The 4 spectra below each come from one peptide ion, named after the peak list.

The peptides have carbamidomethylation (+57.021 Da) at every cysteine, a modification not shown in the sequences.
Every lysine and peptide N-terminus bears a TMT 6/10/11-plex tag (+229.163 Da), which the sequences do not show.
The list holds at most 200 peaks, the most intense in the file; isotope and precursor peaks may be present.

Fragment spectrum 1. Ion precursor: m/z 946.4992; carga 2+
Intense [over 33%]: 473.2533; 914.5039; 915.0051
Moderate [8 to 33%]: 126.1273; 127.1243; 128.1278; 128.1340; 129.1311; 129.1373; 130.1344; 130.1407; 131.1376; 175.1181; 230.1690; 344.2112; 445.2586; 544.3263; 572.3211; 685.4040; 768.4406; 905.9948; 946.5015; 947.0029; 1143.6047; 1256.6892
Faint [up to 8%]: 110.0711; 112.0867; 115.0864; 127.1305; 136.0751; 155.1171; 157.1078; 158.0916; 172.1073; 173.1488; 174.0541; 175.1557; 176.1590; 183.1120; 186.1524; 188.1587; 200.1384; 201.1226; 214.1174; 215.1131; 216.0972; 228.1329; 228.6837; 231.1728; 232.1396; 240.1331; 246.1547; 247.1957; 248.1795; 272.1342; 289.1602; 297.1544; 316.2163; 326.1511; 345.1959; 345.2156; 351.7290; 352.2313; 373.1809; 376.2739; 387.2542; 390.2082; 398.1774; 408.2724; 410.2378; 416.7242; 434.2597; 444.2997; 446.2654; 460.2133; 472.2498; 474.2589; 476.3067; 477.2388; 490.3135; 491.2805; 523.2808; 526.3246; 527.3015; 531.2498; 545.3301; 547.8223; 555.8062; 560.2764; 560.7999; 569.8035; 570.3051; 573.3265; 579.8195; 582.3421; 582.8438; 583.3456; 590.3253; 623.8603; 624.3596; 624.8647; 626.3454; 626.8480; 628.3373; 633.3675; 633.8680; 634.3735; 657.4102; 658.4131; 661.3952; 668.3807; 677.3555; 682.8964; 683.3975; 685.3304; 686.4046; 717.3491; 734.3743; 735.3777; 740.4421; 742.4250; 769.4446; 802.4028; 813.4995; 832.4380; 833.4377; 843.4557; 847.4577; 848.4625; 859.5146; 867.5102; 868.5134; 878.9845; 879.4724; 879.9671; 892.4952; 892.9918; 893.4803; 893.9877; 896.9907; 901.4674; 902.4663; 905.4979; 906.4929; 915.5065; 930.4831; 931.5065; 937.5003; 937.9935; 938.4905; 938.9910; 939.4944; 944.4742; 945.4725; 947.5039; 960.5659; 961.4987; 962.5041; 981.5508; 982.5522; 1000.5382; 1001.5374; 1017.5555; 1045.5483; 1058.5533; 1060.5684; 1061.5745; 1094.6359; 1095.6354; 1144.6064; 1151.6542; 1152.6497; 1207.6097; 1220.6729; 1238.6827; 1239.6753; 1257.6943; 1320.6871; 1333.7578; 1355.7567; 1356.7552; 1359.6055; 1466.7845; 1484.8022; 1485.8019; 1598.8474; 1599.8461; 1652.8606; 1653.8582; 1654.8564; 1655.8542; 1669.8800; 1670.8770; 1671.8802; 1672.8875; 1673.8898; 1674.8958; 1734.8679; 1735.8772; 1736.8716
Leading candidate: NEVLM(ox)VNIGSLSTGGR (prob. 0.90)
Fragment matches: 112.0867: immonium R-NH3; 126.1273: reporter ion; 127.1243: reporter ion; 127.1305: reporter ion; 128.1278: reporter ion; 128.1340: reporter ion; 129.1311: reporter ion; 129.1373: reporter ion; 130.1344: reporter ion; 130.1407: reporter ion; 131.1376: reporter ion; 157.1078: y1-H2O; 158.0916: y1-NH3; 175.1181: y1; 183.1120: internal-SL-H2O; 200.1384: internal-NI-CO; 201.1226: internal-SL; 214.1174: internal-VN; 215.1131: y2-NH3; 216.0972: internal-TGG; 228.1329: internal-NI; 230.1690: cleaved tag; 231.1728: cleaved tag+i; 232.1396: y2; 272.1342: y3-NH3; 289.1602: y3; 316.2163: a1; 344.2112: b1; 345.2156: b1+i; 373.1809: y4-NH3; 390.2082: y4; 445.2586: a2; 446.2654: a2+i; 460.2133: y5-NH3; 472.2498: y10-H2O(2+); 473.2533: b2; 474.2589: b2+i; 477.2388: y5; 544.3263: a3; 545.3301: a3+i; 572.3211: b3; 573.3265: b3+i; 590.3253: y6; 657.4102: a4; 658.4131: a4+i; 668.3807: b4-NH3; 677.3555: y7; 685.4040: b4; 686.4046: b4+i; 717.3491: y8-NH3; 734.3743: y8; 735.3777: y8+i; 768.4406: b5-CH4SO; 769.4446: b5-CH4SO+i; 832.4380: b5; 833.4377: b5+i; 847.4577: y9; 848.4625: y9+i; 867.5102: b6-CH4SO; 868.5134: b6-CH4SO+i; 914.5039: precursor-CH4SO(2+); 915.0051: precursor-CH4SO(2+)+i; 915.5065: precursor-CH4SO(2+)+2i; 931.5065: b6; 937.5003: precursor-H2O(2+); 937.9935: precursor-NH3(2+); 938.4905: precursor-NH3(2+)+i; 944.4742: y10-NH3; 945.4725: y10-NH3+i; 946.5015: precursor(2+); 947.0029: precursor(2+)+i; 947.5039: precursor(2+)+2i; 961.4987: y10; 962.5041: y10+i; 981.5508: b7-CH4SO; 982.5522: b7-CH4SO+i; 1017.5555: a7; 1045.5483: b7; 1060.5684: y11; 1061.5745: y11+i; 1094.6359: b8-CH4SO; 1095.6354: b8-CH4SO+i; 1143.6047: y12-CH4SO; 1144.6064: y12-CH4SO+i; 1151.6542: b9-CH4SO; 1152.6497: b9-CH4SO+i; 1207.6097: y12; 1238.6827: b10-CH4SO; 1239.6753: b10-CH4SO+i; 1256.6892: y13-CH4SO; 1257.6943: y13-CH4SO+i; 1320.6871: y13; 1355.7567: y14-CH4SO; 1356.7552: y14-CH4SO+i; 1484.8022: b12-H2O; 1485.8019: b12-H2O+i

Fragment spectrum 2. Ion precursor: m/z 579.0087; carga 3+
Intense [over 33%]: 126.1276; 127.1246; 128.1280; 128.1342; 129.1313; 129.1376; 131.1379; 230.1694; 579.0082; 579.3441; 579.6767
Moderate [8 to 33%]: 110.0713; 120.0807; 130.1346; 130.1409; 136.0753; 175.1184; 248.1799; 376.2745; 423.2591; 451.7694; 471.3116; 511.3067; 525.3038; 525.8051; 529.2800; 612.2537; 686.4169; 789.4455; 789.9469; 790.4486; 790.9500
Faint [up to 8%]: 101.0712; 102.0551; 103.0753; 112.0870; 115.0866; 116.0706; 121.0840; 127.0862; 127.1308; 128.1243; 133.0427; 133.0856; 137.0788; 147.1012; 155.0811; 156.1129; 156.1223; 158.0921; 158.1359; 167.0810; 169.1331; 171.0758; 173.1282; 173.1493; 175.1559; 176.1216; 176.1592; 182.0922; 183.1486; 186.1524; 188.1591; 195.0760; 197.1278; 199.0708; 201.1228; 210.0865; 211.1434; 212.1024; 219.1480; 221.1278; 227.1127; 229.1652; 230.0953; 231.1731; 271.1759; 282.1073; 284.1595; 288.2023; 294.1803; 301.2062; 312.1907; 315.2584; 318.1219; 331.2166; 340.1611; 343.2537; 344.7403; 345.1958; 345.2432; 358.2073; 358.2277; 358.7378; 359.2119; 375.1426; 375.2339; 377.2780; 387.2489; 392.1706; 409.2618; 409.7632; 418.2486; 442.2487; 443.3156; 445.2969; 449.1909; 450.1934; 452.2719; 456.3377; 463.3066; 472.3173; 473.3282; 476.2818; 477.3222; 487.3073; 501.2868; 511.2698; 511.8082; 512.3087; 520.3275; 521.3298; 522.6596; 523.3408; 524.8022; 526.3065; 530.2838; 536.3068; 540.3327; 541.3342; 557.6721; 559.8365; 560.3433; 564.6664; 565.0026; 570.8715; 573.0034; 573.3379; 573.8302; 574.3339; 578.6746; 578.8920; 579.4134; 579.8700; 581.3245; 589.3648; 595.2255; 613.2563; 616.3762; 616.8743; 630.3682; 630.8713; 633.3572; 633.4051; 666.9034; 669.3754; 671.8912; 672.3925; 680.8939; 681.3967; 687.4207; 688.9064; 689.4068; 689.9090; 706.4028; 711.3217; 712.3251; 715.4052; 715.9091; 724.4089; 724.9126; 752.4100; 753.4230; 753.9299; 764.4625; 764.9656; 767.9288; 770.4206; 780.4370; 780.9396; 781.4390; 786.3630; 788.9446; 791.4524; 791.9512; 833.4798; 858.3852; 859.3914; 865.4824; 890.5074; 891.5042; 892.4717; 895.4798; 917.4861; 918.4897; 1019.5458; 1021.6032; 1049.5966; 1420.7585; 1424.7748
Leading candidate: EKEGFPITSLR (prob. 0.99)
Fragment matches: 102.0551: immonium E; 112.0870: immonium R-NH3; 120.0807: immonium F; 121.0840: immonium F+i; 126.1276: reporter ion; 127.1246: reporter ion; 127.1308: reporter ion; 128.1243: reporter ion; 128.1280: reporter ion; 128.1342: reporter ion; 129.1313: reporter ion; 129.1376: reporter ion; 130.1346: reporter ion; 130.1409: reporter ion; 131.1379: reporter ion; 158.0921: y1-NH3; 175.1184: y1; 176.1216: y1+i; 230.1694: cleaved tag; 231.1731: cleaved tag+i; 271.1759: y2-NH3; 288.2023: y2; 294.1803: internal-PIT-H2O; 312.1907: internal-PIT; 331.2166: a1; 358.2073: y3-NH3; 358.7378: b2(2+); 359.2119: b1; 375.2339: y3; 423.2591: b3(2+); 451.7694: b4(2+); 452.2719: b4(2+)+i; 476.2818: y4; 512.3087: internal-PITSL; 525.3038: b5(2+); 525.8051: b5(2+)+i; 526.3065: b5(2+)+2i; 573.0034: precursor-H2O(3+); 573.3379: precursor-NH3(3+); 573.8302: b6(2+); 574.3339: b6(2+)+i; 579.0082: precursor(3+); 579.3441: precursor(3+)+i; 579.6767: precursor(3+)+2i; 589.3648: y5; 630.3682: b7(2+); 630.8713: b7(2+)+i; 671.8912: b8-H2O(2+); 672.3925: b8-H2O(2+)+i; 680.8939: b8(2+); 681.3967: b8(2+)+i; 686.4169: y6; 687.4207: y6+i; 688.9064: y10(2+); 689.4068: y10(2+)+i; 689.9090: y10(2+)+2i; 715.4052: b9-H2O(2+); 715.9091: b9-H2O(2+)+i; 724.4089: b9(2+); 724.9126: b9(2+)+i; 833.4798: y7; 890.5074: y8; 891.5042: y8+i; 1019.5458: y9; 1021.6032: a5; 1049.5966: b5

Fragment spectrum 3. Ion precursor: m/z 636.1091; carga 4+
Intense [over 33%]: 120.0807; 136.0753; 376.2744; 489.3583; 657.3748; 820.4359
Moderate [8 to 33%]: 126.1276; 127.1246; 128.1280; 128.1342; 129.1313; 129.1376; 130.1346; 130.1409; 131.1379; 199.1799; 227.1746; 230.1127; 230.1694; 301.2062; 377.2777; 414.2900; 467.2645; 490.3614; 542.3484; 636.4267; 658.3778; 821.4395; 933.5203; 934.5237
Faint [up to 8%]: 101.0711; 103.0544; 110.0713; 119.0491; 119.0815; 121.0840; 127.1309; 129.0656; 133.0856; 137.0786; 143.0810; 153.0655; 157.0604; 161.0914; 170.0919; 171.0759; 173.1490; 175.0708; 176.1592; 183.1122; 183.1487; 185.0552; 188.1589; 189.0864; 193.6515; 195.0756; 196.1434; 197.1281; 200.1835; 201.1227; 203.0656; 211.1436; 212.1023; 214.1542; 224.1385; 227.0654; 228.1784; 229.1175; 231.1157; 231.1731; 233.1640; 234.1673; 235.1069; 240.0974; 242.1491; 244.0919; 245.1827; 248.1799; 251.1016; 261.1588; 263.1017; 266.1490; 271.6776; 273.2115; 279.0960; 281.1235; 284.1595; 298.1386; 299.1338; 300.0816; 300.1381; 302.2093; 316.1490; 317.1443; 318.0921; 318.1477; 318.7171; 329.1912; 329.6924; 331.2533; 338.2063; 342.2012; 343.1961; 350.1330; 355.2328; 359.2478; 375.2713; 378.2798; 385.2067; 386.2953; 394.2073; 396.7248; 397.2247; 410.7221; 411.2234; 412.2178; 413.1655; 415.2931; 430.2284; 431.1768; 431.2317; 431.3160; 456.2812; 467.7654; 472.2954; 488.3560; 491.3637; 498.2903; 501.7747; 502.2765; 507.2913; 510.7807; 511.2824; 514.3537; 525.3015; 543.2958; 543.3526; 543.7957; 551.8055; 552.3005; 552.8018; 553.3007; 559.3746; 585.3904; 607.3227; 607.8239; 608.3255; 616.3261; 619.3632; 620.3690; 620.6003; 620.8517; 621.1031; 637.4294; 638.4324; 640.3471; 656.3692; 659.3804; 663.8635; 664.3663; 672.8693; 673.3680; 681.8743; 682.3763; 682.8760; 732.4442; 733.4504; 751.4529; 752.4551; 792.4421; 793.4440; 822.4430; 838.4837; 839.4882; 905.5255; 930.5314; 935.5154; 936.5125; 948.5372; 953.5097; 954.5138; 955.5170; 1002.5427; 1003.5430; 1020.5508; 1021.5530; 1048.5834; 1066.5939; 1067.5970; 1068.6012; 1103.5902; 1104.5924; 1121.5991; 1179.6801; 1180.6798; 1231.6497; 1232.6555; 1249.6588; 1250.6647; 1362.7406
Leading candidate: AIQDYLSTQLLLDSDFLK (prob. 0.99)
Fragment matches: 101.0711: immonium Q; 120.0807: immonium F; 121.0840: immonium F+i; 126.1276: reporter ion; 127.1246: reporter ion; 127.1309: reporter ion; 128.1280: reporter ion; 128.1342: reporter ion; 129.1313: reporter ion; 129.1376: reporter ion; 130.1346: reporter ion; 130.1409: reporter ion; 131.1379: reporter ion; 136.0753: immonium Y; 137.0786: immonium Y+i; 161.0914: internal-ST-CO; 171.0759: internal-ST-H2O; 175.0708: internal-DS-CO; 183.1122: internal-LS-H2O; 185.0552: internal-DS-H2O; 189.0864: internal-ST; 199.1799: internal-LL-CO; 200.1835: internal-LL-CO+i; 201.1227: internal-LS; 203.0656: internal-DS; 212.1023: internal-TQ-H2O; 214.1542: internal-IQ-CO; 227.1746: internal-LL; 228.1784: internal-LL+i; 229.1175: internal-LD; 230.1127: internal-TQ; 230.1694: cleaved tag; 231.1157: internal-TQ+i; 231.1731: cleaved tag+i; 233.1640: internal-FL-CO; 234.1673: internal-FL-CO+i; 235.1069: internal-DF-CO; 242.1491: internal-IQ; 244.0919: internal-QD; 245.1827: y2(2+); 251.1016: internal-DY-CO; 261.1588: internal-FL; 263.1017: internal-DF; 273.2115: a1; 279.0960: internal-DY; 298.1386: internal-LDS-H2O; 299.1338: internal-STQ-H2O; 300.0816: internal-DSD-H2O; 300.1381: internal-STQ-H2O+i; 301.2062: b1; 302.2093: b1+i; 316.1490: internal-LDS; 317.1443: internal-STQ; 318.0921: internal-DSD; 318.1477: internal-STQ+i; 318.7171: y3(2+); 342.2012: internal-LLD; 343.1961: internal-TQL; 350.1330: internal-SDF; 355.2328: internal-QLL; 359.2478: y1-NH3; 376.2744: y1; 377.2777: y1+i; 378.2798: y1+2i; 386.2953: a2; 414.2900: b2; 415.2931: b2+i; 430.2284: internal-LSTQ; 431.1768: internal-LDSD; 431.2317: internal-LSTQ+i; 456.2812: internal-TQLL; 489.3583: y2; 490.3614: y2+i; 491.3637: y2+2i; 514.3537: a3; 542.3484: b3; 543.3526: b3+i; 640.3471: b4-NH3; 657.3748: b4; 658.3778: b4+i; 659.3804: b4+2i; 751.4529: y4; 752.4551: y4+i; 792.4421: a5; 793.4440: a5+i; 820.4359: b5; 821.4395: b5+i; 822.4430: b5+2i; 838.4837: y5; 839.4882: y5+i; 905.5255: a6; 933.5203: b6; 934.5237: b6+i; 953.5097: y6; 954.5138: y6+i; 955.5170: y6+2i; 1002.5427: b7-H2O; 1003.5430: b7-H2O+i; 1020.5508: b7; 1021.5530: b7+i; 1048.5834: y7-H2O; 1066.5939: y7; 1067.5970: y7+i; 1068.6012: y7+2i; 1103.5902: b8-H2O; 1104.5924: b8-H2O+i; 1121.5991: b8; 1179.6801: y8; 1180.6798: y8+i; 1231.6497: b9-H2O; 1232.6555: b9-H2O+i; 1249.6588: b9; 1250.6647: b9+i; 1362.7406: b10

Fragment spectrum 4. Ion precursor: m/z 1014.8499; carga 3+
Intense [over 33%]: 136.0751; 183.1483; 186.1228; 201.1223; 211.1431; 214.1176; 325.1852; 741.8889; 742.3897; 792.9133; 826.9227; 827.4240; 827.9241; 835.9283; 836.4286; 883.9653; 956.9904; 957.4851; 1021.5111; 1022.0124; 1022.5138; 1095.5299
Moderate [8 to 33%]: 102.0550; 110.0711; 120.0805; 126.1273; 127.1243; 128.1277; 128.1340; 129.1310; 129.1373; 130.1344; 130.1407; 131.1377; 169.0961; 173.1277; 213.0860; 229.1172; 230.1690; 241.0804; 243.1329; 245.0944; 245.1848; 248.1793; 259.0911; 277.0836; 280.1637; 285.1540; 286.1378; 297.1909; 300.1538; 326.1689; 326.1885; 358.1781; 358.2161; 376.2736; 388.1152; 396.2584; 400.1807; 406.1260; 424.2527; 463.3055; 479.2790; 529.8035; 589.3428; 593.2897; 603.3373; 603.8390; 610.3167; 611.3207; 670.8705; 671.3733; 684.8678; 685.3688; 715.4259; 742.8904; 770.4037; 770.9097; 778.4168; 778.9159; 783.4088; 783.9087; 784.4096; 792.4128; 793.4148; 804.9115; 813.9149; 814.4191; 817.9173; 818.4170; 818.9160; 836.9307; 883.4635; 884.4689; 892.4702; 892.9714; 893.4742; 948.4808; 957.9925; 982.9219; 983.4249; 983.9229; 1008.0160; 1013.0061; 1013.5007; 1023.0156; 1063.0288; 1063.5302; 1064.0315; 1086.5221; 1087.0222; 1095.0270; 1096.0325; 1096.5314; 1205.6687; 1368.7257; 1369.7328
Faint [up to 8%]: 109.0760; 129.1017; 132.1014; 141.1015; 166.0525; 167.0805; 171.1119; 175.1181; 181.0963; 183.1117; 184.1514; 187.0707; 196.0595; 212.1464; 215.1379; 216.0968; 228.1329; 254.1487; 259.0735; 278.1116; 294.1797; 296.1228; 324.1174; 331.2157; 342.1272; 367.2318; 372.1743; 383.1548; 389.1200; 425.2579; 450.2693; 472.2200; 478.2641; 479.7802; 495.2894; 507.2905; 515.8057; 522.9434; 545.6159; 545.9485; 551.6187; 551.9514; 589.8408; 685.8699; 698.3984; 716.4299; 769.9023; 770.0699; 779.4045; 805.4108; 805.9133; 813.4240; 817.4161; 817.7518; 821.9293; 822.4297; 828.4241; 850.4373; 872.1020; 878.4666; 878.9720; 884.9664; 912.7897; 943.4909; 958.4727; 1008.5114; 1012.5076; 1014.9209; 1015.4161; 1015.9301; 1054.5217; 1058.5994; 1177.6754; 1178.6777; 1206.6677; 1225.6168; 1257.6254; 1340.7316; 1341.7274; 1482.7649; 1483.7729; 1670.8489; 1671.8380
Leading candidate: TLRDIETFYNTSIEEM(ox)PLNVADLI (prob. 0.99)
Fragment matches: 102.0550: immonium E; 120.0805: immonium F; 126.1273: reporter ion; 127.1243: reporter ion; 128.1277: reporter ion; 128.1340: reporter ion; 129.1310: reporter ion; 129.1373: reporter ion; 130.1344: reporter ion; 130.1407: reporter ion; 131.1377: reporter ion; 132.1014: y1; 136.0751: immonium Y; 230.1690: cleaved tag; 245.1848: y2; 285.1540: internal-NVA; 286.1378: internal-VAD; 300.1538: internal-ADL; 325.1852: internal-PLN; 326.1885: internal-PLN+i; 331.2157: b1; 358.1781: internal-M(ox)PL; 358.2161: b4(2+); 372.1743: internal-IEE; 388.1152: internal-EEM(ox)-H2O; 389.1200: internal-EEM(ox)-H2O+i; 400.1807: internal-NVAD; 406.1260: internal-EEM(ox); 424.2527: internal-PLNV; 425.2579: internal-PLNV+i; 472.2200: internal-M(ox)PLN; 479.2790: b6(2+); 479.7802: b6(2+)+i; 495.2894: internal-PLNVA; 529.8035: b7(2+); 603.3373: b8(2+); 603.8390: b8(2+)+i; 610.3167: internal-PLNVAD; 611.3207: internal-PLNVAD+i; 684.8678: b9(2+); 685.3688: b9(2+)+i; 685.8699: b9(2+)+2i; 698.3984: b4-NH3; 715.4259: b4; 716.4299: b4+i; 741.8889: b10(2+); 742.3897: b10(2+)+i; 742.8904: b10(2+)+2i; 783.4088: b11-H2O(2+); 783.9087: b11-H2O(2+)+i; 784.4096: b11-H2O(2+)+2i; 792.4128: b11(2+); 792.9133: b11(2+)+i; 793.4148: b11(2+)+2i; 826.9227: b12-H2O(2+); 827.4240: b12-H2O(2+)+i; 827.9241: b12-H2O(2+)+2i; 828.4241: b12-H2O(2+)+3i; 835.9283: b12(2+); 836.4286: b12(2+)+i; 836.9307: b12(2+)+2i; 883.4635: b13-H2O(2+); 883.9653: b13-H2O(2+)+i; 884.4689: b13-H2O(2+)+2i; 884.9664: b13-H2O(2+)+3i; 892.4702: b13(2+); 892.9714: b13(2+)+i; 893.4742: b13(2+)+2i; 948.4808: b14-NH3(2+); 956.9904: b14(2+); 957.4851: b14(2+)+i; 957.9925: b14(2+)+2i; 1012.5076: b15-H2O(2+); 1013.0061: b15-NH3(2+); 1013.5007: b15-NH3(2+)+i; 1021.5111: b15(2+); 1022.0124: b15(2+)+i; 1022.5138: b15(2+)+2i; 1023.0156: b15(2+)+3i; 1058.5994: b7; 1086.5221: b16-NH3(2+); 1087.0222: b16-NH3(2+)+i; 1095.0270: b16(2+); 1095.5299: b16(2+)+i; 1096.0325: b16(2+)+2i; 1096.5314: b16(2+)+3i; 1177.6754: a8; 1178.6777: a8+i; 1205.6687: b8; 1206.6677: b8+i; 1340.7316: a9; 1341.7274: a9+i; 1368.7257: b9; 1369.7328: b9+i; 1482.7649: b10; 1483.7729: b10+i; 1670.8489: b12; 1671.8380: b12+i

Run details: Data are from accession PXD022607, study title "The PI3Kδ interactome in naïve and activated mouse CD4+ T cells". Origin (species): Mus musculus. Affinity purification of biotin-tagged PI3K p110δ from primary mouse CD4+ T cells, compared with control purifications from BirA-only mice, identifies the p110δ interactome. Purifications from unstimulated and TCR-stimulated cells were compared, and the interactome of naïve CD4+ T cells was compared with that of IL-2-expanded T cell blasts. Three independent experiments were TMT10plex-labelled and pooled. The sample: material: CD4+ T cell blasts; extract: streptavidin affinity purification; mixed: p110δ-AviTag vs control pull-down, unstimulated vs TCR-stimulated. The protease here was trypsin. Setup: Q Exactive Plus, HCD.